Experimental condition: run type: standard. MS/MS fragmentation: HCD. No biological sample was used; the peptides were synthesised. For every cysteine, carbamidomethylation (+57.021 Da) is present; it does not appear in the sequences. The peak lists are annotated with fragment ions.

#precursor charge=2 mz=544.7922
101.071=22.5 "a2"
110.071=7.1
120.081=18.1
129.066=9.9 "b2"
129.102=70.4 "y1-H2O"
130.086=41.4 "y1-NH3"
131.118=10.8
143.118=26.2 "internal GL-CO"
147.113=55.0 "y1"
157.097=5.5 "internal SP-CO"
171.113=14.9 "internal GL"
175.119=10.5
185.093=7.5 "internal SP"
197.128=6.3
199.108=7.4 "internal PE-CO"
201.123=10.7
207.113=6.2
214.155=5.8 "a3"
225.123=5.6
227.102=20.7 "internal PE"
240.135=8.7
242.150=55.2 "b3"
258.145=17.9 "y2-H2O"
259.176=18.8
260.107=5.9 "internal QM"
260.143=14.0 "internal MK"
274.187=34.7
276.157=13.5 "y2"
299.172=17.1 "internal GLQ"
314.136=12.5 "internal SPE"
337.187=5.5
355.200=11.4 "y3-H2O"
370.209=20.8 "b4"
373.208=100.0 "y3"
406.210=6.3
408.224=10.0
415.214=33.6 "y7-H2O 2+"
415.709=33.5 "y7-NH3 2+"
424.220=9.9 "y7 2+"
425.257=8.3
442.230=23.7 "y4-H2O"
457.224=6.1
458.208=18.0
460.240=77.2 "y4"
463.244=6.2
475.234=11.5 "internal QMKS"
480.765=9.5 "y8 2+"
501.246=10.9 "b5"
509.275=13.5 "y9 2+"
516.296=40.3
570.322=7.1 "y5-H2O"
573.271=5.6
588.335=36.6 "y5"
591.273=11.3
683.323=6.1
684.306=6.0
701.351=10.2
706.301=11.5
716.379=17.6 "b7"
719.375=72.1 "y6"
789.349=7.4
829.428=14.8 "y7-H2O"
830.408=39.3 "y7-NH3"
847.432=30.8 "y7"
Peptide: AGLQMKSPEK
Match confidence: 99%
Mods: none
Elemental formula: C46H81N13O15S
Cleavages seen: 9 of 9
Measured neutral mass: 1087.570 Da